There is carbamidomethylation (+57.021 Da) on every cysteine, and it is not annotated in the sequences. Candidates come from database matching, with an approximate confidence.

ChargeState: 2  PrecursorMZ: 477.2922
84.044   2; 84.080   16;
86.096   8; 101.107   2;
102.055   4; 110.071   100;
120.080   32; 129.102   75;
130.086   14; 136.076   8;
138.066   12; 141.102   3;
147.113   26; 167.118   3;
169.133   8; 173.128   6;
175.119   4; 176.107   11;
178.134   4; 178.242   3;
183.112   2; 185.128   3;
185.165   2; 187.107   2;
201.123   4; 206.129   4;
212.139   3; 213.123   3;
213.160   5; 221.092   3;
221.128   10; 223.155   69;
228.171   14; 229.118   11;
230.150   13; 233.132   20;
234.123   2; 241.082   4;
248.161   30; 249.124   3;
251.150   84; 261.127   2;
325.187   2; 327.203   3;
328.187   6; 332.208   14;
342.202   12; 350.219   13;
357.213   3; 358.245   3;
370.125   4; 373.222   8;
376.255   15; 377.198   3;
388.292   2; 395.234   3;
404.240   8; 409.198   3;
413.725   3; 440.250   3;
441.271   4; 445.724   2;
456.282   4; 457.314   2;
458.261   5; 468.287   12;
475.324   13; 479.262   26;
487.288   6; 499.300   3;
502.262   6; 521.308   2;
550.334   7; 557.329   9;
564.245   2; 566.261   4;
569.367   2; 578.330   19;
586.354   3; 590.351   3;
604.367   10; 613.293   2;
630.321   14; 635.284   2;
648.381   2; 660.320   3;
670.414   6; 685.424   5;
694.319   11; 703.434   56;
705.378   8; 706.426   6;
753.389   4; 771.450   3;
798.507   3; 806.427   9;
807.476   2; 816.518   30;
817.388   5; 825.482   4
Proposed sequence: HLVEVKTK
Posterior probability: 99%
Also possible: nothing close
Elemental formula: C43H76N12O12 | Theoretical neutral mass: 952.5706 Da | Error: -0.8 ppm | Matched intensity: 72% | Cleavages seen: 7 of 7 | Neutral mass: 952.570 Da
Fragment ions: 84.044 [imm(E-H2O)], 84.080 [imm(K-NH3)], 86.096 [imm(L/I)], 101.107 [imm(K)], 102.055 [imm(E)], 110.071 [imm(H)], 129.102 [y1-H2O], 130.086 [y1-NH3], 147.113 [y1], 185.165 [internal LV-CO], 201.123 [internal VE-CO], 213.160 [internal LV], 223.155 [a2], 228.171 [internal VK], 229.118 [internal VE], 230.150 [y2-H2O], 248.161 [y2], 251.150 [b2], 328.187 [internal VEV], 332.208 [b3-H2O], 342.202 [internal LVE], 350.219 [b3], 357.213 [internal EVK], 358.245 [y3-H2O], 376.255 [y3], 395.234 [b7-H2O++], 404.240 [b7++], 441.271 [internal LVEV], 456.282 [internal VEVK], 457.314 [y4-H2O], 458.261 [internal EVKT], 468.287 [precursor-H2O++], 475.324 [y4], 479.262 [b4], 550.334 [a5], 578.330 [b5], 586.354 [y5-H2O], 604.367 [y5], 685.424 [y6-H2O], 703.434 [y6], 706.426 [b6], 798.507 [y7-H2O], 807.476 [b7], 816.518 [y7]

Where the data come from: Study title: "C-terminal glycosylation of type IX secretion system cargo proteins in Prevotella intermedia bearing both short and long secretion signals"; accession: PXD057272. The sample was prepared from Prevotella intermedia ATCC 25611 = DSM 20706. Conditions of this sample: strain: ATCC 25611; medium: brain-heart infusion and tryptic soy broth with hemin, vitamin K and cysteine; time: 24 h growth. Proteins were proteolysed with trypsin. What were the spectra measured on? Orbitrap Fusion Lumos.